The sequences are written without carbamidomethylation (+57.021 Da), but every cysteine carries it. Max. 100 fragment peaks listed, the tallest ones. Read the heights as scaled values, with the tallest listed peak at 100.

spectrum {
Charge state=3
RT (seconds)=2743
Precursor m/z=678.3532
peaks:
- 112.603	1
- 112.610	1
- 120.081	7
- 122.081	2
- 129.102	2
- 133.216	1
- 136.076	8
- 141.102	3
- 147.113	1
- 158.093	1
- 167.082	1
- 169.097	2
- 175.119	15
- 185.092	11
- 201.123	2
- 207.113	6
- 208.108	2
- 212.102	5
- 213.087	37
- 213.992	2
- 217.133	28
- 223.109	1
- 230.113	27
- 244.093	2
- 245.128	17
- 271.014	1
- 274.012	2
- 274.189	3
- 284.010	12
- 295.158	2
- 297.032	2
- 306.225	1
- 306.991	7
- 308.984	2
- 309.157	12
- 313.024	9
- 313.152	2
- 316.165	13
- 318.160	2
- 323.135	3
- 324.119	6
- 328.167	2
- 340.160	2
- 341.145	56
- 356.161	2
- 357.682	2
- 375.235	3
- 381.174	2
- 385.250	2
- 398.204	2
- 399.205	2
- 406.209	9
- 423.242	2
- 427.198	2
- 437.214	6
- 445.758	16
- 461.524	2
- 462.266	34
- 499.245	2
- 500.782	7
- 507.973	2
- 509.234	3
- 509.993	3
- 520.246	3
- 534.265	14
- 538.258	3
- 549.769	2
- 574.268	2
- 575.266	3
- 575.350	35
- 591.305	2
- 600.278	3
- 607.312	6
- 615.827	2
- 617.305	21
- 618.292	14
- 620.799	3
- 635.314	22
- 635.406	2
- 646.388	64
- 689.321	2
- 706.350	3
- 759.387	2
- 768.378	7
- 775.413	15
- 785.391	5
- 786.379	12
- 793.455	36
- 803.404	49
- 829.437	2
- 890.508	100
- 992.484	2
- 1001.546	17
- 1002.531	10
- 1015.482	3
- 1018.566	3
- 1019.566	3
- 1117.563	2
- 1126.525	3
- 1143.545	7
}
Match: PPPNQTPAPDQPFALSTVR
Confidence: secure
PTMs: none; Molecular formula: C91H141N25O28; Calculated mass: 2032.0378 Da; Precursor error: -0.0 ppm; Explained intensity: 83%; Cleavages seen: 13 of 18; From protein: Holocytochrome c-type synthase (HCCS, P53701); Position in protein: 86-104; Precursor neutral mass: 2032.038 Da
Annotated peaks: 175.119 y1, 274.189 y2, 375.235 y3, 462.266 y4, 575.350 y5, 646.388 y6, 793.455 y7, 890.508 y8, 445.758 y8^2, 1018.566 y9, 615.827 y11^2, 406.209 b4, 534.265 b5, 635.314 b6, 803.404 b8, 1015.482 b10, 1143.545 b11, 158.093 y1-17, 1001.546 y9-17, 500.782 y9-18^2, 607.312 y11-17^2, 617.305 b6-18, 618.292 b6-17, 785.391 b8-18, 786.379 b8-17, 1126.525 b11-17, 775.413 a8, 141.102 int PA-28, 169.097 int PA, 185.092 int PD-28, 201.123 int LS, 212.102 int PN, 213.087 int PD, 217.133 int PF-28, 230.113 int QT, 244.093 int DQ, 245.128 int PF, 309.157 int PPN, 316.165 int PFA, 340.160 int PNQ, 341.145 int PDQ, 381.174 int PAPD, 398.204 int QTPA, 437.214 int PPNQ, 509.234 int PAPDQ, 538.258 int PPNQT, 120.081 imm(F), 1019.566 y9+i

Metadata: The sample was sourced from Homo sapiens. Acquired with HCD fragmentation.